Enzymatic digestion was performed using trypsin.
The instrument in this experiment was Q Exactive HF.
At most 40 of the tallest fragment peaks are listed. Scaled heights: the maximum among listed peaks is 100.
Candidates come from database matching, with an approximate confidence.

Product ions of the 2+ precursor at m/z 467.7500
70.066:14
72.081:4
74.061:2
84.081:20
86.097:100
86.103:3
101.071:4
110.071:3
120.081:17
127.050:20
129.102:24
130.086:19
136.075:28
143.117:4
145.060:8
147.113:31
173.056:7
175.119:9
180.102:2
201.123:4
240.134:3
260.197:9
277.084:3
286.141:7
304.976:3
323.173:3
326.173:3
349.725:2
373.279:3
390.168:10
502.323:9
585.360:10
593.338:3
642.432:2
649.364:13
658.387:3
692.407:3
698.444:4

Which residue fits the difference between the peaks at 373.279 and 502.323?
For a gap of 129.044, the match is glutamate (E), with residue mass 129.043.

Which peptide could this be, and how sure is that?
#1 GDLM[Oxidation]ELIK (confidence 0.99)

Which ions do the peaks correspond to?
86.10 [immonium L/I], 147.11 [y1], 129.10 [y1-H2O], 84.08 [immonium K-NH3], 130.09 [y1-NH3], 649.36 [y5], 585.36 [y5-CH4SO], 390.17 [internal-LM[Oxidation]E], 260.20 [y2], 502.32 [y4], 145.06 [a2], 286.14 [b3], 173.06 [b2], 698.44 [y6-CH4SO], 277.08 [internal-M[Oxidation]E], 373.28 [y3]